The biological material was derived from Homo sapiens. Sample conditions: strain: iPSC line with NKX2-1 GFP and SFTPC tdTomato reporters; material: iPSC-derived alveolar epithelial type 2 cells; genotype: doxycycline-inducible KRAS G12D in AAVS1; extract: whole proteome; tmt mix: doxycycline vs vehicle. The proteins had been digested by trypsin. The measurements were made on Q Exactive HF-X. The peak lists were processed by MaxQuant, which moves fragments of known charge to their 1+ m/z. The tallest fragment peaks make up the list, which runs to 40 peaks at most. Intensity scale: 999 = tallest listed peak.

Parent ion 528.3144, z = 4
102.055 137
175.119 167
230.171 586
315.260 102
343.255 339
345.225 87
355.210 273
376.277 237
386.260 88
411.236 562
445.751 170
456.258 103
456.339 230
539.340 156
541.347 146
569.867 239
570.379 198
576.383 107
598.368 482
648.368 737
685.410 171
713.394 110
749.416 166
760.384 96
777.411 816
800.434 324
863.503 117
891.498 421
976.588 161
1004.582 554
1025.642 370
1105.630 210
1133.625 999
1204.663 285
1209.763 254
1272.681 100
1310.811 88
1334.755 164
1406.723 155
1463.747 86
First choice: [TMT6plex]-ILNDDTALK[TMT6plex]EYK[TMT6plex]
Confidence in the match: almost certain
PTMs: a TMT 6/10/11-plex tag on the N-terminus, a TMT 6/10/11-plex tag on K9 and a TMT 6/10/11-plex tag on K12; Share of listed intensity explained: 32%; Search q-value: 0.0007; Organism: Homo sapiens; Neutral mass: 2109.228 Da
What each peak is: 102.055 Imm-E, 230.171 intact tag, 315.260 a1, 343.255 b1, 376.277 y1, 456.339 b2, 539.340 y2, 569.867 y5++, 570.379 b3, 685.410 b4, 800.434 b5, 1025.642 y4, 1209.763 y6, 1310.811 y7